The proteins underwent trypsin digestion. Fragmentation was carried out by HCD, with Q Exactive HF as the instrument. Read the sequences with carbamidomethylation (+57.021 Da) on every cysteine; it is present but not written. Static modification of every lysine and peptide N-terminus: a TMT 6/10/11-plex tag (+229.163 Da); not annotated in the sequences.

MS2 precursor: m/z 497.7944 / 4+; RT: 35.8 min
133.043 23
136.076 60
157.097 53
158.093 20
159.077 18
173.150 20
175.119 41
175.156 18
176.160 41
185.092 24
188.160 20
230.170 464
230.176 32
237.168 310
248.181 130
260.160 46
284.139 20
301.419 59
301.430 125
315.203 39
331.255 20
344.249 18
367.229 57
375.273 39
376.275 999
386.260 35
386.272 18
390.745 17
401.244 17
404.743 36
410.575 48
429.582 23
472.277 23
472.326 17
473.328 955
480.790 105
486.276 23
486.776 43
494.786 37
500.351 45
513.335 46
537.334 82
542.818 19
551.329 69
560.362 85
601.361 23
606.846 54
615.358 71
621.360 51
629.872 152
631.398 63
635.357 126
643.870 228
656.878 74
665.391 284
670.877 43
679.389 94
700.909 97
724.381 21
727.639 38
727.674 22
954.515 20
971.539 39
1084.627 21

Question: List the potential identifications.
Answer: RRPWYIQGAASPK
Confidence: 0.99
Alternatives: none close

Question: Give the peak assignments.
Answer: y1 at 376.275 | y2 at 473.328 | tag ion at 230.170 | y2²⁺ at 237.168 | b8²⁺ at 643.870 | b8-NH3²⁺ at 635.357 | b9²⁺ at 679.389 | y3 at 560.362 | b7²⁺ at 615.358 | b6²⁺ at 551.329 | y4 at 631.398 | imm Y at 136.076 | b7-NH3²⁺ at 606.846 | internal-SP-CO at 157.097 | b7³⁺ at 410.575 | b9-NH3²⁺ at 670.877 | b5-NH3 at 971.539 | b5²⁺ at 494.786 | b4-NH3²⁺ at 404.743 | internal-SP at 185.092 | b5-NH3²⁺ at 486.276 | b8³⁺ at 429.582 | b6-NH3 at 1084.627 | internal-PW at 284.139 | b6-NH3²⁺ at 542.818 | b1 at 386.272 | internal-AS at 159.077

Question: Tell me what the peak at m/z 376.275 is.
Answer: The peak at m/z 376.275 belongs to y1, i.e. the last residue (K), charge 1+.

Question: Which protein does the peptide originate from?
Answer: Voltage-dependent calcium channel subunit alpha-2/delta-1 (Cacna2d1, O08532), residues 240 to 252.